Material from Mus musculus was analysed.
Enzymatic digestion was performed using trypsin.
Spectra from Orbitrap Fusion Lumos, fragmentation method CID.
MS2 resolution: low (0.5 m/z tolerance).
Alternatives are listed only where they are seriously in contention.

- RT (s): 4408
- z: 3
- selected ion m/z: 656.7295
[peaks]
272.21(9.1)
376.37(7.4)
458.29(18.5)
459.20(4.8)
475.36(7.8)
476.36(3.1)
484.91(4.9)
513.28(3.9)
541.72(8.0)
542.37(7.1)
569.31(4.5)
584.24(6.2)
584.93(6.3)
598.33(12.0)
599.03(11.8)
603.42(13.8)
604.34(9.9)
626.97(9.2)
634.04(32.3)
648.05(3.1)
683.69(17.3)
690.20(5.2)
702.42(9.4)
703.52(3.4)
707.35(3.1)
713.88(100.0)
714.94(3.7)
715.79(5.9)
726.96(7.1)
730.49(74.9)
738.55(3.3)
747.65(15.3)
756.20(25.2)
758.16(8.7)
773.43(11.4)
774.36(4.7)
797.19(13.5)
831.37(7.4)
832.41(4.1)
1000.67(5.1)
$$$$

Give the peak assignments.
m/z 376.37: y1+
m/z 458.29: b2+
m/z 459.20: b2+ 13C
m/z 475.36: y2+
m/z 476.36: y2+ 13C
m/z 484.91: b6++
m/z 513.28: b7++
m/z 541.72: b8++
m/z 569.31: y9++
m/z 598.33: b9++
m/z 603.42: y3+
m/z 634.04: b10++
m/z 683.69: b11++
m/z 702.42: y4+
m/z 703.52: y4+ 13C
m/z 707.35: y11++
m/z 738.55: b12-H2O++
m/z 747.65: b12++
m/z 756.20: y12++
m/z 773.43: y5+
m/z 774.36: y5+ 13C
m/z 797.19: b13++
m/z 831.37: b5+
m/z 832.41: b5+ 13C
m/z 1000.67: y8+

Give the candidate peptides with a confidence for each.
[TMT6plex]-LDPYLHGGIAVQVK[TMT6plex]
Assignment confidence: 99%
Could also be: none found

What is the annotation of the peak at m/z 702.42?
The ion observed at m/z 702.42 is y4+. It represents the last 4 residues (VQVK), charge 1+.